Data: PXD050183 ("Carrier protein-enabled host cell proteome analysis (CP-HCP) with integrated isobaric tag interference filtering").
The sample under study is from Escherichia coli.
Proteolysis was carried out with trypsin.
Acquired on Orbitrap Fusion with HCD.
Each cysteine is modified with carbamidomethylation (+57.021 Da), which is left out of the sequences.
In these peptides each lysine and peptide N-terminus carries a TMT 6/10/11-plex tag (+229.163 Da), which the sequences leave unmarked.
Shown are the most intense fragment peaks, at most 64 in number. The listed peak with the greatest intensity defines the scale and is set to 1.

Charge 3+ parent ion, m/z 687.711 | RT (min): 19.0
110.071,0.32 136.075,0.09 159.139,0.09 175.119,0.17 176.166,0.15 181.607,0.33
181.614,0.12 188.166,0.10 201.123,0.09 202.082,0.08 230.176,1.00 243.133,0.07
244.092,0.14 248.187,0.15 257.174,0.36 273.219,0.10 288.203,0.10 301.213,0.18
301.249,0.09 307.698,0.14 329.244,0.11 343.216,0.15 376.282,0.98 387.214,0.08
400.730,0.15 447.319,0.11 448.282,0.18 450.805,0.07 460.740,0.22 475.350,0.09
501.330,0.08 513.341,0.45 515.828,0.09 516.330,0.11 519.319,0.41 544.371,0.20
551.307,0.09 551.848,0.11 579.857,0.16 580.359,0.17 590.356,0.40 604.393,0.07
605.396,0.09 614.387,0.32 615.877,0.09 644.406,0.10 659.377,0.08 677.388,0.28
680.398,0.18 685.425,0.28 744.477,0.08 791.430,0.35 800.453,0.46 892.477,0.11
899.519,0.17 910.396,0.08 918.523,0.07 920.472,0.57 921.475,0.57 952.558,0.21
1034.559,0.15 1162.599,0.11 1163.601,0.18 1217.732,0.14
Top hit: AFAASNELEVN[+0.9840]ATHK (confidence 99%)
Modified residues: deamidation on N11
Calculated mass: 2060.0944 Da
Matched intensity: 56%
Bonds covered: 13 of 14
Protein: Aconitate hydratase A (acnA, P25516)
Protein positions: 392-406
Organism: Escherichia coli
Neutral mass: 2060.111 Da
Fragment ions: 110.07 -> immonium H, 202.08 -> int. SN, 244.09 -> int. NE, 257.17 -> y2++, 273.22 -> a1+, 301.21 -> b1+, 307.70 -> y3++, 343.22 -> y4++, 376.28 -> y1+, 400.73 -> y5++, 448.28 -> b2+, 513.34 -> y2+, 519.32 -> b3+, 590.36 -> b4+, 614.39 -> y3+, 659.38 -> b5-H2O+, 677.39 -> b5+, 685.43 -> y4+, 791.43 -> b6+, 800.45 -> y5+, 892.48 -> a7+, 899.52 -> y6+, 920.47 -> b7+, 921.48 -> b7+ M+1, 1162.60 -> b9+